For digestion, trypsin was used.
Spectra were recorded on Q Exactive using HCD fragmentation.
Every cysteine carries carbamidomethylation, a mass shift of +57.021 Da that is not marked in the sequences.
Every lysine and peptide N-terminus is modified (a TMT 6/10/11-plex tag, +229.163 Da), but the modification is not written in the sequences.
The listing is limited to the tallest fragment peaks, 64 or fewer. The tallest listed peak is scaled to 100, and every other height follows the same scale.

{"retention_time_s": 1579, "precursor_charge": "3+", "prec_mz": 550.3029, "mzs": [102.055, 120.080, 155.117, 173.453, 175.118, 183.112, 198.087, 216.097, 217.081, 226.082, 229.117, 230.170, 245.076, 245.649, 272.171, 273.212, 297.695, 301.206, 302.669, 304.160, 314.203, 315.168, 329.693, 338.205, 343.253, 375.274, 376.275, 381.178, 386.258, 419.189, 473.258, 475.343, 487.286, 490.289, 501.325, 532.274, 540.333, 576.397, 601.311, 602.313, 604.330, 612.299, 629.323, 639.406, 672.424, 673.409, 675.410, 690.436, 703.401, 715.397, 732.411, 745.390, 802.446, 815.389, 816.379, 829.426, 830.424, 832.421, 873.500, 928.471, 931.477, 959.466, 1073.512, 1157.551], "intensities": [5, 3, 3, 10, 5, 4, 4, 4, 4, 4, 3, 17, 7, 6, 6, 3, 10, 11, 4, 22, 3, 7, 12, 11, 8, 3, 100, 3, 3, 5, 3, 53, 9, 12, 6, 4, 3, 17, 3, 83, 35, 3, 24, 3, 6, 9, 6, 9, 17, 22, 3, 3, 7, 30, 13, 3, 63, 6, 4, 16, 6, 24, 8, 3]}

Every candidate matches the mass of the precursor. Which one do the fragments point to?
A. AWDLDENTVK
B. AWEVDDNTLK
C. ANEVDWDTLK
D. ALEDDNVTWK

AWDLDENTVK, listed as A.

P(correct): 99%
Ion assignments: 376.275 = y1+; 602.313 = b3+; 830.424 = b5+; 475.343 = y2+; 959.466 = b6+; 715.397 = b4+; 230.170 = whole tag; 576.397 = y3+; 301.206 = b1+; 673.409 = y4-NH3+; 690.436 = y4+; 487.286 = b2+; 1073.512 = b7+; 245.076 = int DE; 315.168 = int NTV; 802.446 = y5-NH3+; 672.424 = y4-H2O+; 931.477 = a6+; 102.055 = Imm-E; 217.081 = int DE-CO; 198.087 = int NT-H2O; 216.097 = int NT; 229.117 = int DL; 273.212 = a1+